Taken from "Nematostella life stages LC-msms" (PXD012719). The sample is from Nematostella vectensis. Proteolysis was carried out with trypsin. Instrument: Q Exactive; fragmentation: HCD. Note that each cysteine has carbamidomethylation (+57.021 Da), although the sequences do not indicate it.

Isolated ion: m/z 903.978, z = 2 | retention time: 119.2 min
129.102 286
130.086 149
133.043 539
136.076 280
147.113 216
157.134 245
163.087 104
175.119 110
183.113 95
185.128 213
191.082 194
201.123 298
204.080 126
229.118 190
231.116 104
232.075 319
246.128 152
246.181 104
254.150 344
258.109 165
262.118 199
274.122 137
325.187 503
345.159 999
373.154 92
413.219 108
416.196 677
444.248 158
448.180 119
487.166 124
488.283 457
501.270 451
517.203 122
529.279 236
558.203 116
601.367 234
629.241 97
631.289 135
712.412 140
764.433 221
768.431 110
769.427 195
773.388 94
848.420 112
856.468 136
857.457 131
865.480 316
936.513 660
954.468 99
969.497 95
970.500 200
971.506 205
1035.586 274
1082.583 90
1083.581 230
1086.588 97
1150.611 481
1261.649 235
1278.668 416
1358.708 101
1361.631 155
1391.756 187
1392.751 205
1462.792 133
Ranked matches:
* ALCALQDVATYINQVK (firm, 99%)
Mods: only the fixed ones | Calculated monoisotopic mass: 1805.9346 Da | Intensity explained: 59% | Bond coverage: 13 of 15 | Protein: Uncharacterized protein (NEMVEDRAFT_v1g248472, A7T185) | Species: Nematostella vectensis | Observed mass: 1805.941 Da
Fragment matches:
- y1, 147.11
- y2, 246.18
- y4, 488.28
- y5, 601.37
- y6, 764.43
- y7, 865.48
- y8, 936.51
- y9, 1035.59
- y10, 1150.61
- y11, 1278.67
- y12, 1391.76
- y13, 1462.79
- b2, 185.13
- b3, 345.16
- b4, 416.20
- b5, 529.28
- y1-H2O, 129.10
- y1-NH3, 130.09
- y11-NH3, 1261.65
- a2, 157.13
- internal-CA-CO, 204.08
- internal-CA, 232.08
- internal-LC-CO, 246.13
- internal-LC, 274.12
- Imm-C(cam), 133.04
- Imm-Y, 136.08
- y12 isotope, 1392.75